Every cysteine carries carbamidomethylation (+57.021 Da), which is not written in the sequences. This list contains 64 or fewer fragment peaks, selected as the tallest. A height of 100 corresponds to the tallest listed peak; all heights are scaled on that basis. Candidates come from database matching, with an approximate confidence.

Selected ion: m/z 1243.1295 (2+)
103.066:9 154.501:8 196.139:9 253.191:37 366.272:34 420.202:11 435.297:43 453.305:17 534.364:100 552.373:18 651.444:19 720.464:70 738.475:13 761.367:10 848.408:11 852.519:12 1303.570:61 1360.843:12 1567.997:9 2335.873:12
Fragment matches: 420.202 -> y4, 761.367 -> y8, 848.408 -> y9 +S, 1303.570 -> y13, 253.191 -> b2 +(+26.02)-IL, 366.272 -> b3 +L, 453.305 -> b4 +S, 552.373 -> b5 +V, 651.444 -> b6 +V, 738.475 -> b7 +S, 435.297 -> b4-H2O, 534.364 -> b5-H2O, 720.464 -> b7-H2O
Potential peptides: {"(+26.02)-ILLSVVSMLAEPNDESGANVDASK": "tentative"}
Observed mass: 2484.244 Da

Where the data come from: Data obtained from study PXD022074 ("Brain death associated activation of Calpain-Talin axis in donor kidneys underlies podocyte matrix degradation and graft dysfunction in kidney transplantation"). Biological source: Homo sapiens. Sample conditions: run type: fraction series; material: kidney cortex biopsy, pooled; fraction: gel slice 21. The protein sample was treated with trypsin for digestion. MS/MS acquired on Q Exactive HF.